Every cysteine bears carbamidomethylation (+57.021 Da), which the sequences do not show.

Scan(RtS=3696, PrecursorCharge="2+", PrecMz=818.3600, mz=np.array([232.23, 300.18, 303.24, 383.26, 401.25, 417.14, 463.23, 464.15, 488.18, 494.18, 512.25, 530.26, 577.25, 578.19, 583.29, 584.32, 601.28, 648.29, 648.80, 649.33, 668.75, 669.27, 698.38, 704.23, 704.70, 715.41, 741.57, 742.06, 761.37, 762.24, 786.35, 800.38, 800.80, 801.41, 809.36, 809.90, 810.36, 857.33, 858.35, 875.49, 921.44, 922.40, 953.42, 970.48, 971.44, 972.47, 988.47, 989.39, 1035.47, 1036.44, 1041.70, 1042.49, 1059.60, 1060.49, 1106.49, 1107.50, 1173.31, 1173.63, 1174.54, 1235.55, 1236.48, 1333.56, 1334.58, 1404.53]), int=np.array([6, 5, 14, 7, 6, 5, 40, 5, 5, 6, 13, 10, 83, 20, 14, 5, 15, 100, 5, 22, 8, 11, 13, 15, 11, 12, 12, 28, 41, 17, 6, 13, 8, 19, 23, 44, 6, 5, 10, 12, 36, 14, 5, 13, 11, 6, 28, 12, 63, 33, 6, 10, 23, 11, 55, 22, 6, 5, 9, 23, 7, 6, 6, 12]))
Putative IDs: {"LDATEANCIANCAGR": "99%"}
Mods: only the fixed ones; Calculated monoisotopic mass: 1634.7141 Da; Precursor mass error: -5.3 ppm; Share of listed intensity explained: 78%; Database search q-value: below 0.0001; Protein match: Mitochondrial import inner membrane translocase subunit (AB1Y20_009533, A0AB34K468); Residues: 49-63; Species: Prymnesium parvum; Measured neutral mass: 1634.705 Da
Explained peaks: 232.23: y2, 300.18: b3, 303.24: y3, 383.26: b4-H2O, 401.25: b4, 463.23: y4, 464.15: y4 isotope, 512.25: b5-H2O, 530.26: b5, 577.25: y5, 578.19: y5 isotope, 583.29: b6-H2O, 601.28: b6, 648.29: y6, 669.27: y12++, 698.38: b7-NH3, 704.23: y13++, 715.41: b7, 761.37: y7, 762.24: y7 isotope, 809.36: precursor-H2O++, 857.33: b8-H2O, 858.35: b8-NH3, 875.49: b8, 921.44: y8, 922.40: y8 isotope, 970.48: b9-H2O, 988.47: b9, 989.39: b9 isotope, 1035.47: y9, 1036.44: y9 isotope, 1042.49: b10-NH3, 1059.60: b10, 1060.49: b10 isotope, 1106.49: y10, 1107.50: y10 isotope, 1173.63: b11, 1235.55: y11, 1236.48: y11 isotope, 1333.56: b12, 1334.58: b12 isotope, 1404.53: b13

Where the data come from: Species: Prymnesium parvum. The sample: strain: 12B1; material: lyophilized cell pellet; extract: tryptic peptides (urea/SDS lysate). Proteolysis was carried out with trypsin. Acquired on Orbitrap Fusion with CID. Fragment m/z values are accurate only to about 0.5.